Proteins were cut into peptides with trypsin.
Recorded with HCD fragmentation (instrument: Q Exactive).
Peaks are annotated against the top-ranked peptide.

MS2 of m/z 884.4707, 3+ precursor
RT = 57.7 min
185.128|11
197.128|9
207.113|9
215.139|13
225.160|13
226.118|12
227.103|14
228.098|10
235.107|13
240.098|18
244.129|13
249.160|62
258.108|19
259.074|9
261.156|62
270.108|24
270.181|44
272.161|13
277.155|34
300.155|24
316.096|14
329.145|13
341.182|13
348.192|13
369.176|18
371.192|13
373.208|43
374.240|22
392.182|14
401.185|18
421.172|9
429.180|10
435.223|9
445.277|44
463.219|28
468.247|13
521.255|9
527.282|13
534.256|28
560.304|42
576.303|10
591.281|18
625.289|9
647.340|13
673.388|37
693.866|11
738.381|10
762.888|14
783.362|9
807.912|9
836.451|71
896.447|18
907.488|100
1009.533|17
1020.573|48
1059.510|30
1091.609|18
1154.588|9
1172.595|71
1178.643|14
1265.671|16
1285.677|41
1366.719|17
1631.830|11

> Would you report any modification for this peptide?
Negative.

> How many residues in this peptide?
Peptide length = 25 residues.

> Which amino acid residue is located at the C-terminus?
That is lysine (K).

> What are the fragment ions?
{"185.128": "int. AI", "197.128": "int. IT-H2O", "207.113": "int. AY-CO", "215.139": "int. IT", "235.107": "int. AY", "244.129": "y2-NH3", "249.160": "a2", "261.156": "y2", "272.161": "int. TGI", "277.155": "b2", "300.155": "int. IDA", "348.192": "int. IAY", "374.240": "y3", "392.182": "int. YID", "435.223": "b4", "445.277": "y4", "463.219": "int. AYID", "521.255": "b10-H2O 2+", "560.304": "y5", "673.388": "y6", "693.866": "b13 2+", "836.451": "y7", "907.488": "y8", "1020.573": "y9", "1059.510": "b10", "1091.609": "y10", "1154.588": "b11-H2O", "1172.595": "b11", "1178.643": "y11", "1265.671": "y12", "1285.677": "b12", "1366.719": "y13", "1631.830": "b16"}

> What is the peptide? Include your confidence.
LYTGIGTHTDIITSSAIAYIDAINK
Estimated confidence: very high